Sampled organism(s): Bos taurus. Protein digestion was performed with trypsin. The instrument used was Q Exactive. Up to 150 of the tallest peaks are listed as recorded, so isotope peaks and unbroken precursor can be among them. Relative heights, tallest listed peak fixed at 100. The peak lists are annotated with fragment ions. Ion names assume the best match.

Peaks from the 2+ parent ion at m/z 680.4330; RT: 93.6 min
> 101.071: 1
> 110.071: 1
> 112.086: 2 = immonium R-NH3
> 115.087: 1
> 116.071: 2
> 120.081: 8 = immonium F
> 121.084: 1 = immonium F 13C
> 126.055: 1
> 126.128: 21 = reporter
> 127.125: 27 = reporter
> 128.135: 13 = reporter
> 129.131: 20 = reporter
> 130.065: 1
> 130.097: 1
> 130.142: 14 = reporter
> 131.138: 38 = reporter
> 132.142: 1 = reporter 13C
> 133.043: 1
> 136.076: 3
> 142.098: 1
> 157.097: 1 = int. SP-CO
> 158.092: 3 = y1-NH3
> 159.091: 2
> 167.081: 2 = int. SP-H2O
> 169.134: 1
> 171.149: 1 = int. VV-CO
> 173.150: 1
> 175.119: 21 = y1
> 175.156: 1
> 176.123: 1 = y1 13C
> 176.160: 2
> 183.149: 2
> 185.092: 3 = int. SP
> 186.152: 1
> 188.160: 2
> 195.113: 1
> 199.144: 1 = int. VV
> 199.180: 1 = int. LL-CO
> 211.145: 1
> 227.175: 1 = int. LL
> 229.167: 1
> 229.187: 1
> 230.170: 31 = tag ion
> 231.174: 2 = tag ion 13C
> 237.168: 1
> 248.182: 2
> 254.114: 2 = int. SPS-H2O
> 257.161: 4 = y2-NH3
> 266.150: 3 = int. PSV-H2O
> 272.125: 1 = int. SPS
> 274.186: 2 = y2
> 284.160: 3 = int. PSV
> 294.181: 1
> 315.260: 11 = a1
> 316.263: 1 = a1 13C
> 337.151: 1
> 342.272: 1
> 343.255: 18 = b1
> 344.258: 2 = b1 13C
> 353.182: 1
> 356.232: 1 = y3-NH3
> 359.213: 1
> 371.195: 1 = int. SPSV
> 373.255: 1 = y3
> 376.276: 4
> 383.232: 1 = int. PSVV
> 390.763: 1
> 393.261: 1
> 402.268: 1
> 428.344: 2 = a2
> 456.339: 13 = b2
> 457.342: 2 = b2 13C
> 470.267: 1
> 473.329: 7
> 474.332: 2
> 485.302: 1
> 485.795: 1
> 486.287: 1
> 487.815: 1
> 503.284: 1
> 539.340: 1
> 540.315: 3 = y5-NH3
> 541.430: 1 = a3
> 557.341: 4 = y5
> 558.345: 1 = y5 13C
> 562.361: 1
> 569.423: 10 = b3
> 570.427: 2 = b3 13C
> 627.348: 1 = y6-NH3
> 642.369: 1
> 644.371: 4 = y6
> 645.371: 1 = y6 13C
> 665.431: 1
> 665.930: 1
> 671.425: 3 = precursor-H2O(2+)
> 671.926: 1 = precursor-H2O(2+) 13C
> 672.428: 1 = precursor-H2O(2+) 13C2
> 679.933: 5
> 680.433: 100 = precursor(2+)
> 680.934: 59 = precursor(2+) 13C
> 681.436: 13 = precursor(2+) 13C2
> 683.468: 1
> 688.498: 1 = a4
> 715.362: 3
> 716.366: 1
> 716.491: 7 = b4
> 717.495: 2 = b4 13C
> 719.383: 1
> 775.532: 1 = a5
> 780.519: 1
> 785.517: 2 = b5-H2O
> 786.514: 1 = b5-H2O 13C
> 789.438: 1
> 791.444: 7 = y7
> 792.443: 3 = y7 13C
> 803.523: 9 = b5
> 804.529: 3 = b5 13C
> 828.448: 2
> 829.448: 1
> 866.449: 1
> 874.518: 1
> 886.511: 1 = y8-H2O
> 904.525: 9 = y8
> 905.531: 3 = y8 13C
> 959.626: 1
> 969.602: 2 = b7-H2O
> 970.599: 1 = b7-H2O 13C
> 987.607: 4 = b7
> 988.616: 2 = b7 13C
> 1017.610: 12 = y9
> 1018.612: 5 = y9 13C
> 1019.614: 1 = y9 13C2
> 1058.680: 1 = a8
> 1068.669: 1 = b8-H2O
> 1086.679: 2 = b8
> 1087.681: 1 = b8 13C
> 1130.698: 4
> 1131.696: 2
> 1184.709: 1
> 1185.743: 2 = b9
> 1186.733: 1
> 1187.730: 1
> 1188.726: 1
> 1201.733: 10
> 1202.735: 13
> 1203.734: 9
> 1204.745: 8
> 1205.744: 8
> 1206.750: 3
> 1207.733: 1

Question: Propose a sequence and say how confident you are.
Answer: [+229.1629]-LLLFSPSVVR
Match probability: 99%

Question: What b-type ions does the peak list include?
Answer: b1, b2, b3, b4, b5, b7, b8 and b9.